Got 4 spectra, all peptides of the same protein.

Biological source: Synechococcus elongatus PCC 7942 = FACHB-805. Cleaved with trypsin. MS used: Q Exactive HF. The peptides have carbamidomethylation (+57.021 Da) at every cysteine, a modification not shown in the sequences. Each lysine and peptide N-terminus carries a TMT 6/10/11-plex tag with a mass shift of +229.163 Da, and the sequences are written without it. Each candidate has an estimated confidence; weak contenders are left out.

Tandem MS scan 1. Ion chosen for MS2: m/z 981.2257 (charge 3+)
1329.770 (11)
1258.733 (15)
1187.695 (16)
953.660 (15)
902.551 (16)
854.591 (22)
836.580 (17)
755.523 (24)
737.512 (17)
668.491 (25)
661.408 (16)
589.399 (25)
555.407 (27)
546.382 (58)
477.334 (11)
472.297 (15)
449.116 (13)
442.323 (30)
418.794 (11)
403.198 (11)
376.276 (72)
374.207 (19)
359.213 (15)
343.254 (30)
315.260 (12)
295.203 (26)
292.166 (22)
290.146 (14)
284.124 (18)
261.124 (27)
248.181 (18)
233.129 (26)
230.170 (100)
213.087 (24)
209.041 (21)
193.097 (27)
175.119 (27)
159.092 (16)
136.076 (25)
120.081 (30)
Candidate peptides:
1) LVLLSVVADDAESAAAGAELLDKGR (0.99)
Fragment ions: 175.119 -> y1; 230.170 -> cleaved tag; 295.203 -> y3++; 315.260 -> a1; 343.254 -> b1; 442.323 -> b2; 555.407 -> b3; 589.399 -> y3; 668.491 -> b4; 737.512 -> b5-H2O; 755.523 -> b5; 836.580 -> b6-H2O; 854.591 -> b6; 953.660 -> b7; 1187.695 -> y9; 1258.733 -> y10; 1329.770 -> y11

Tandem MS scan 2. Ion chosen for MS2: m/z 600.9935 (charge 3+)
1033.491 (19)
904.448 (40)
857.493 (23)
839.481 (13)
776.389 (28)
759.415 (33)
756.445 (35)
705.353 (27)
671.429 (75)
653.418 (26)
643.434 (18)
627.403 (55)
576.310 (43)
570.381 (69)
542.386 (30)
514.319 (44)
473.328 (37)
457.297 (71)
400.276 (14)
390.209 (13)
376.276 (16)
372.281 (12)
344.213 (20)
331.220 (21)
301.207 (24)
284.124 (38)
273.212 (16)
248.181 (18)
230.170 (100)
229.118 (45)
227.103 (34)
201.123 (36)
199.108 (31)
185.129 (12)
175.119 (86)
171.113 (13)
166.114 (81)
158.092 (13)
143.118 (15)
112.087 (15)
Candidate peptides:
1) GIGLTPEGAAESVTNR (0.99)
Fragment ions: 112.087 -> immonium R-NH3; 158.092 -> y1-NH3; 175.119 -> y1; 230.170 -> cleaved tag; 284.124 -> int(PEG); 372.281 -> a2; 390.209 -> y3; 400.276 -> b2; 457.297 -> b3; 542.386 -> a4; 570.381 -> b4; 576.310 -> y5; 643.434 -> a5; 653.418 -> b5-H2O; 671.429 -> b5; 705.353 -> y6; 776.389 -> y7; 904.448 -> y9; 1033.491 -> y10
Further peaks fit a co-eluting peptide: NLGLETVAVEVDRR [z=3] - 331.220 -> y2; 514.319 -> b3; 627.403 -> b4; 756.445 -> b5; 857.493 -> b6

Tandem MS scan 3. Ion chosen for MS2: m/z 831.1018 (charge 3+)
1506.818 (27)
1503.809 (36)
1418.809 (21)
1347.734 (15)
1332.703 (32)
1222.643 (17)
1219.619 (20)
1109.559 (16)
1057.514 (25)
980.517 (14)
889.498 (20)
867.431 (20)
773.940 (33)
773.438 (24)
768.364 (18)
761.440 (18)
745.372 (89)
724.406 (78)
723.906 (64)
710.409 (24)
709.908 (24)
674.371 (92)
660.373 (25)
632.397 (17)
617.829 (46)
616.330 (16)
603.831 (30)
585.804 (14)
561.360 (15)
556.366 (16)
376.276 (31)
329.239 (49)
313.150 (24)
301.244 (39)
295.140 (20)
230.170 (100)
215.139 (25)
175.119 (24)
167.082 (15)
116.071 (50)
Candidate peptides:
1) EAWEPSQLVLELVQQYSSR (0.90)
Fragment ions: 175.119 -> y1; 230.170 -> cleaved tag; 616.330 -> b3; 745.372 -> b4; 768.364 -> y6; 867.431 -> y7; 980.517 -> y8; 1057.514 -> b7; 1109.559 -> y9; 1222.643 -> y10

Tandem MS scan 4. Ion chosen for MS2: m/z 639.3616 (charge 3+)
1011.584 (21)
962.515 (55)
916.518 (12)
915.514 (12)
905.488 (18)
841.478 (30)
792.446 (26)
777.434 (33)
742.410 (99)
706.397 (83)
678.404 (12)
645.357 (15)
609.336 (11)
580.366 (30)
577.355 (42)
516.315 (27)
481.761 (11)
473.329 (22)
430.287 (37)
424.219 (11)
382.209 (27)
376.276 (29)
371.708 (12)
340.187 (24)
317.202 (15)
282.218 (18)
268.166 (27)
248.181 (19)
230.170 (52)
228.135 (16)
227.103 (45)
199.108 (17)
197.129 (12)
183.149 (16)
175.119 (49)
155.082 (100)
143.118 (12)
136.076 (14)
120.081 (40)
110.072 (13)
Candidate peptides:
1) SLFEAQGIVPEIVER (0.99)
Fragment ions: 120.081 -> immonium F; 175.119 -> y1; 197.129 -> int(VP); 199.108 -> int(PE-CO); 227.103 -> int(PE); 230.170 -> cleaved tag; 317.202 -> b1; 340.187 -> int(PEI); 371.708 -> y6++; 430.287 -> b2; 516.315 -> y4; 577.355 -> b3; 645.357 -> y5; 678.404 -> a4; 706.397 -> b4; 742.410 -> y6; 777.434 -> b5; 841.478 -> y7; 905.488 -> b6; 962.515 -> b7; 1011.584 -> y9

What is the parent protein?
UspA domain-containing protein (Synpcc7942_1115, Q31P74).

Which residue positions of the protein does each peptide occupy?
EAWEPSQLVLELVQQYSSR (14-32), LVLLSVVADDAESAAAGAELLDKGR (33-57), SLFEAQGIVPEIVER (58-72), GIGLTPEGAAESVTNR (98-113).

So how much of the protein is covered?
The protein has 126 residues and they cover 75 of them (60%).